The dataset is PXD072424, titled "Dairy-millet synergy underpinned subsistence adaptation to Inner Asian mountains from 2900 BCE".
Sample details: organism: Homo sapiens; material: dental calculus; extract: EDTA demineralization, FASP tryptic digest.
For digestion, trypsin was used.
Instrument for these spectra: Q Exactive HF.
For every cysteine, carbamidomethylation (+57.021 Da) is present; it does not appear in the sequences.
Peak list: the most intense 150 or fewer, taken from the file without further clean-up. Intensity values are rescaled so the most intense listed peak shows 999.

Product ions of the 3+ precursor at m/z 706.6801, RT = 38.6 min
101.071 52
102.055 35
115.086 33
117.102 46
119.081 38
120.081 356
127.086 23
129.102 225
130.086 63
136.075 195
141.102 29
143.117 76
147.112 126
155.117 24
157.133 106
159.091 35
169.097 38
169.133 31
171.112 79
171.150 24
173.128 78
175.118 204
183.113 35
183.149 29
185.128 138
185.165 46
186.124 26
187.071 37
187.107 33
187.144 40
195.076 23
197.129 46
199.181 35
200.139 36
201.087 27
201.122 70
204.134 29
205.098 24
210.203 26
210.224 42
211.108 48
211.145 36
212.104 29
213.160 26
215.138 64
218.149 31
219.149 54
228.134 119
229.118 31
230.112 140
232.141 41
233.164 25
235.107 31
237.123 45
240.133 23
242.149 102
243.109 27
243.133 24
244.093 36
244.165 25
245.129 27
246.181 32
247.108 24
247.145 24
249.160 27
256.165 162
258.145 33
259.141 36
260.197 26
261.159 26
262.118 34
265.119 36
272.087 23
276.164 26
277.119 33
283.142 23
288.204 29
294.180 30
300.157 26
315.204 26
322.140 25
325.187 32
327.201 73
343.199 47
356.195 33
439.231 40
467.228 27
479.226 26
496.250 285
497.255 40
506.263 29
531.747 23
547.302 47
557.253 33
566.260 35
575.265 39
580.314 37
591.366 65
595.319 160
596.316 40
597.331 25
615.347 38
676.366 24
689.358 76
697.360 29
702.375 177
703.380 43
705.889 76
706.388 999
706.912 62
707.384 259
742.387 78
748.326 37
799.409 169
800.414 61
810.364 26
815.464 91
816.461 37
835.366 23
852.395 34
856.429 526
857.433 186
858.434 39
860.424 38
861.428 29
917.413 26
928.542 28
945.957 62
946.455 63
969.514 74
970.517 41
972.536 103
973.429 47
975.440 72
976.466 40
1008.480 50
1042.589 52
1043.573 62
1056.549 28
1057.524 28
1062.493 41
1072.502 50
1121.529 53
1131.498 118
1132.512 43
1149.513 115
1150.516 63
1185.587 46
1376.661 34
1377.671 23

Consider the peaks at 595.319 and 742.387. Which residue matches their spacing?
The observed gap, 147.068, agrees with the residue mass of phenylalanine (F), 147.068.

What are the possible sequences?
VQYRPSEDSSLGGFVGYTR
Match confidence: 0.99

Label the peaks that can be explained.
856.429 y8; 120.081 immonium F; 496.250 y4; 175.118 y1; 136.075 immonium Y; 857.433 y8 isotope; 799.409 y7; 595.319 y5; 228.134 b2; 1131.498 b10-H2O; 1149.513 b10; 171.112 internal LG; 173.128 internal SL-CO; 742.387 y6; 143.117 internal LG-CO; 969.514 y9; 975.440 b8; 201.122 internal SL; 946.455 y17++ isotope; 1150.516 b10 isotope; 945.957 y17++; 800.414 y7 isotope; 219.149 internal FV-CO; 101.071 immonium Q; 211.108 b2-NH3; 547.302 b4; 237.123 internal YT-CO; 970.517 y9 isotope; 1062.493 b9; 439.231 y3; 497.255 y4 isotope; 575.265 b10++; 858.434 y8 2nd isotope; 860.424 b7; 259.141 y2-NH3; 200.139 a2; 265.119 internal YT; 183.113 internal SL-H2O; 566.260 b10-H2O++; 102.055 immonium E; 262.118 internal GGF; 1376.661 b13; 258.145 internal SLG; 861.428 b7 isotope; 1056.549 y10; 467.228 internal FVGY; 276.164 y2; 479.226 y4-NH3; 322.140 internal GYT; 205.098 internal GF; 247.108 internal YT-H2O; 247.145 internal FV; 240.133 internal SLG-H2O; 1377.671 b13 isotope; 531.747 b9++
Looks chimeric with: GALQNIIPASTGAAK/2 at m/z 706.40, with 147.112 y1; 218.149 y2; 242.149 b3; 597.331 b6; 702.375 y8; 815.464 y9; 928.542 y10; 1042.589 y11